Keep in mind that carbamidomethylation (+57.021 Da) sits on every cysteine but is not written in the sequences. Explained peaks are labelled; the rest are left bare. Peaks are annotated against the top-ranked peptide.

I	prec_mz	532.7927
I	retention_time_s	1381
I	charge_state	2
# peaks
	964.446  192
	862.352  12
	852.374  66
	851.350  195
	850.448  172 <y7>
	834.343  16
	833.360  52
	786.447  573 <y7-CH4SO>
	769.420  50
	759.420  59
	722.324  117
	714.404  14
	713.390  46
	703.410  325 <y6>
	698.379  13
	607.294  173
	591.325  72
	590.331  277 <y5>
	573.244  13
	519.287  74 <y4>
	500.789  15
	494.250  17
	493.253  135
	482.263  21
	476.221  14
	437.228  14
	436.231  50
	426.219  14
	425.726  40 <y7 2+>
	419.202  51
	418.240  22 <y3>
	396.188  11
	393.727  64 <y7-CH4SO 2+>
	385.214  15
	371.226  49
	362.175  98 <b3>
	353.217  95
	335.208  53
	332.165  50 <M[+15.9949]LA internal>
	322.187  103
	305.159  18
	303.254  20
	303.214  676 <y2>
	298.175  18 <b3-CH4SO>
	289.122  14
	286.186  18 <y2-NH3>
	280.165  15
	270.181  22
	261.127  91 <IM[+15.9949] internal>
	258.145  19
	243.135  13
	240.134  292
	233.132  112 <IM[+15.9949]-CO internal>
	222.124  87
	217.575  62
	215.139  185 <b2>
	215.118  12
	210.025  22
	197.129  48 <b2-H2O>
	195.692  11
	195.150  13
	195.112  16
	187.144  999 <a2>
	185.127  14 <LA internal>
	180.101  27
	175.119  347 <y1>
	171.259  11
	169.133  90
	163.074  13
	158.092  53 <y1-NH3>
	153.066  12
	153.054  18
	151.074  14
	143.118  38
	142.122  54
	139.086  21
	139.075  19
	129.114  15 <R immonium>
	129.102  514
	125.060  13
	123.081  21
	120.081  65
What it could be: {"TIM[+15.9949]LATDKR": 0.99}
Modifications: oxidation on M3
Formula: C44H81N13O15S
Mass error: +1.2 ppm
Intensity explained: 56%
Bond coverage: 7 of 8
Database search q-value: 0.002
Neutral mass: 1063.571 Da
Specificity: one end was not made by the enzyme
Residues the ladder does not order: T1-I2

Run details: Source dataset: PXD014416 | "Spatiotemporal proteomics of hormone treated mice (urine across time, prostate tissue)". Material from Mus musculus was analysed. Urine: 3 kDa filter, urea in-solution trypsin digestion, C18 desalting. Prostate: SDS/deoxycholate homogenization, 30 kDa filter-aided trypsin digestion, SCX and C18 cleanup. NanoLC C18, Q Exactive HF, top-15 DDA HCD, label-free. Sample conditions: material: urine; treatment: untreated (before hormone pellet); time: 0 weeks. enzyme=trypsin. Fragmented by HCD.